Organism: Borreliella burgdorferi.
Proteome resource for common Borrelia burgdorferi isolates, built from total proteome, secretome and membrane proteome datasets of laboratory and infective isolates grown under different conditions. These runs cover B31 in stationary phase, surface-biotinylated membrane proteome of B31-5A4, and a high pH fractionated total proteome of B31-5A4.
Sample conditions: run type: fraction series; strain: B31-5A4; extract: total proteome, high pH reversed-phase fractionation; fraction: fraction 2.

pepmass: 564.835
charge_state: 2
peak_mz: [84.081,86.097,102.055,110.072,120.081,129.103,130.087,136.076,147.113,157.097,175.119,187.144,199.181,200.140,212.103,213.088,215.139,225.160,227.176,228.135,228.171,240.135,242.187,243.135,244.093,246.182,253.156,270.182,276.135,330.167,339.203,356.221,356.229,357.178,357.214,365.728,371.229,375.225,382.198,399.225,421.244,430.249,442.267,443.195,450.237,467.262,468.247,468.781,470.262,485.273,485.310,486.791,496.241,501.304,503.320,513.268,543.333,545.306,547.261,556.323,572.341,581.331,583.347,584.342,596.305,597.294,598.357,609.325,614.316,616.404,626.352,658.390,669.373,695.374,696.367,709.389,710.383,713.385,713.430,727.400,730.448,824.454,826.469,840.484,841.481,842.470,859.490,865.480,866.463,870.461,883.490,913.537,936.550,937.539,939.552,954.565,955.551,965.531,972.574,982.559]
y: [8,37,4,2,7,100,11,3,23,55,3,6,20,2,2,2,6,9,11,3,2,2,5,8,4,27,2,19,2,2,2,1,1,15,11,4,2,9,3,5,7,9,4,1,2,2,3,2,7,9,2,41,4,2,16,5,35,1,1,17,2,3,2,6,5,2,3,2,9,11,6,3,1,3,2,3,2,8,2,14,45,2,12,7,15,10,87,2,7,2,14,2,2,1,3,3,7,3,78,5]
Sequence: [+42.0106]-EVKNIKEVK (65%); [+42.0106]-EVKNKIEVK (5%)
These differ by one swap of neighbours.
Interpreted peaks for the first candidate: y1 +K (147.113), y2 +V (246.182), y3 +E (375.225), y4 +K (503.320), y5 +I (616.404), y6 +N (730.448), y6²⁺ (365.728), b3 +[+42.0106]-EVK (399.225), b4 +N (513.268), b5 +I (626.352), b7 +KE (883.490), b8 +V (982.559), y1-H2O (129.103), y1-NH3 (130.087), y2-H2O (228.171), y3-H2O (357.214), y4-H2O (485.310), b3-NH3 (382.198), b4-NH3 (496.241), b5-NH3 (609.325), b7-H2O (865.480), b7-NH3 (866.463), b8-NH3 (965.531), a2 (243.135), a3 (371.229), a4 (485.273), a5 (598.357), a8 (954.565), parent-NH3²⁺ (556.323), internal-KNI (356.229), Imm-K-NH3 (84.081), Imm-L/I (86.097), Imm-E (102.055)